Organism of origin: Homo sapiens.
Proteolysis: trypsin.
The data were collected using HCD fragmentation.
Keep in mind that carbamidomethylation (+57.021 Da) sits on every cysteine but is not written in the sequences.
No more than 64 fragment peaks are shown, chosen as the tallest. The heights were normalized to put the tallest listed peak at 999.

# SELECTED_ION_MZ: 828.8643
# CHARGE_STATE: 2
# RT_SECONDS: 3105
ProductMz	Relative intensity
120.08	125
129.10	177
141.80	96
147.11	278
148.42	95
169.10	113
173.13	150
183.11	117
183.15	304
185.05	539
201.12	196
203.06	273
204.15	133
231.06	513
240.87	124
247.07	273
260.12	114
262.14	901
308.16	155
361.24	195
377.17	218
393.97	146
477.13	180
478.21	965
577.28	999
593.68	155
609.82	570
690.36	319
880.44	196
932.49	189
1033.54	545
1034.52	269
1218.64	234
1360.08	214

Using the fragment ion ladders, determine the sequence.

The neutral mass calculated from the precursor m/z 828.8643 and charge 2+ is 1655.714 Da.

The y ions, taken from the C-terminus, build up from water plus a proton (19.018):
y1 147.11: +128.09 = K
y2 262.14: +115.03 = D
y3 377.17: +115.03 = D
y4 478.21: +101.04 = T
y5 577.28: +99.07 = V
y6 690.36: +113.08 = L/I
y8 932.49: +242.13 = perhaps E + L/I, or K + N (order unknown)
y9 1033.54: +101.05 = T
Whole peptide (MH+) minus the last y ion: 623.18 = residues left unassigned

From a start of one proton (1.007), the b ions read from the N-terminal end:
b2 231.06: +230.05 = a gap consistent with D + D
b4 477.13: +246.07 = perhaps D + M (order unknown)

b 477.13 plus y 1033.54 differs from the neutral mass plus two protons by 147.06 = F

Putting the steps together: [230.05 Da][246.07 Da]FT[242.13 Da]LVTDDK. This is not a full sequence. I and L are not distinguished.

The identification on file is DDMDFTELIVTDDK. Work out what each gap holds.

230.05 = DD (calculated 230.054)
246.07 = MD (calculated 246.067)
242.13 = EL (calculated 242.127)
Total: 1655.724 Da calculated, 1655.714 Da from the precursor.

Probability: 0.99
Ion assignments: 147.11 (y(1)), 262.14 (y(2)), 377.17 (y(3)), 478.21 (y(4)), 577.28 (y(5)), 690.36 (y(6)), 932.49 (y(8)), 1033.54 (y(9)), 231.06 (b(2)), 477.13 (b(4)), 129.10 (y(1)-H2O), 203.06 (a(2)), 173.13 (int. VT-CO), 183.11 (int. VT-H2O), 201.12 (int. VT), 247.07 (int. DM), 120.08 (F immonium)